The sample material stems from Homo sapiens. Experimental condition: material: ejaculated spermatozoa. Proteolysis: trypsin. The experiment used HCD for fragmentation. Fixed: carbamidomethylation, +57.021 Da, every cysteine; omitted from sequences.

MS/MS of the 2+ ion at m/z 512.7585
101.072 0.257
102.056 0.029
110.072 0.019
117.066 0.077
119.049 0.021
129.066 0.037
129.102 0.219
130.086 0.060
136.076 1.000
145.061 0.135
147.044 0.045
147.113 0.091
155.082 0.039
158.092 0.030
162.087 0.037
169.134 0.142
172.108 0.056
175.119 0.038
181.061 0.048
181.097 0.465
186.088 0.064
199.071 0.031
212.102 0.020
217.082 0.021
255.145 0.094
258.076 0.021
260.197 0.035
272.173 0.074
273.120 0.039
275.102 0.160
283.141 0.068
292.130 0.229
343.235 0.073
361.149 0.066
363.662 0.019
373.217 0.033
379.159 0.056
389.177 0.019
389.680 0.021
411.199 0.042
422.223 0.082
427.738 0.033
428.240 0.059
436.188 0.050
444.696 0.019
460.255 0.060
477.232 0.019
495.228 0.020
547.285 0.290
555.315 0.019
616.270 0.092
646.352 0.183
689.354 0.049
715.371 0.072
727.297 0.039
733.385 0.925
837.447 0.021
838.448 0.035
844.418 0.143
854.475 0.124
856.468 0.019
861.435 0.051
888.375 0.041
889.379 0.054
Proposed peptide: YQSVSSTPR
Confidence: confident
Monoisotopic mass: 1023.4985 Da; Precursor error: +3.8 ppm; Matched intensity: 59%; From protein: Spermatogenesis-associated protein 31E1 (SPATA31E1, Q6ZUB1)
Annotated peaks: 101.072 is immonium Q; 136.076 is immonium Y; 158.092 is y1-NH3; 175.119 is y1; 255.145 is y2-NH3; 272.173 is y2; 275.102 is b2-NH3; 292.130 is b2; 361.149 is b3-H2O; 373.217 is y3; 379.159 is b3; 422.223 is y8-H2O²⁺; 460.255 is y4; 547.285 is y5; 646.352 is y6; 715.371 is y7-H2O; 733.385 is y7; 844.418 is y8-NH3; 861.435 is y8